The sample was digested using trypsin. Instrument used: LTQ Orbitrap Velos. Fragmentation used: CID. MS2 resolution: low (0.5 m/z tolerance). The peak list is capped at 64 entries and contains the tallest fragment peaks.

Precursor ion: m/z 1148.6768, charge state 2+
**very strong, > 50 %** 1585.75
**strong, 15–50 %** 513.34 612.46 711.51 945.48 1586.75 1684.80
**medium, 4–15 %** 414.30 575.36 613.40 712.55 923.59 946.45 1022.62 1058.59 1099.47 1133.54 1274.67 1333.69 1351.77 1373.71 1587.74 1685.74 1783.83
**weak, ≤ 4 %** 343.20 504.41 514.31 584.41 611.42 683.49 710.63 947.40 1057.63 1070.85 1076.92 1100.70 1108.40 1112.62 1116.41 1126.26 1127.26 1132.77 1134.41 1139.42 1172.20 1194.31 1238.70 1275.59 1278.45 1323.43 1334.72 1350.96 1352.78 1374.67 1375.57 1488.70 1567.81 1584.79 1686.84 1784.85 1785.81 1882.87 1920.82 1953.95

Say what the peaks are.
504.41: y2+
575.36: y3+
945.48: y6+
1058.59: y7+
1274.67: y9+
1373.71: y10+
1488.70: y11+
1585.75: y12+
1684.80: y13+
1783.83: y14+
1953.95: y16+
343.20: b1+
414.30: b2+
513.34: b3+
612.46: b4+
711.51: b5+
923.59: b7+
1022.62: b8+
1238.70: b10+
1351.77: b11+
1567.81: y12-H2O+
1333.69: b11-H2O+
584.41: a4+
683.49: a5+
514.31: b3+ isotope
613.40: b4+ isotope
712.55: b5+ isotope
946.45: y6+ isotope
1275.59: y9+ isotope
1334.72: b11-H2O+ isotope
1352.78: b11+ isotope
1374.67: y10+ isotope
1586.75: y12+ isotope
1685.74: y13+ isotope
1784.85: y14+ isotope

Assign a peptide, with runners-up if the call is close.
(tmt)-IAVVVPDVESLPSWAQK(tmt)
Reliability: 99%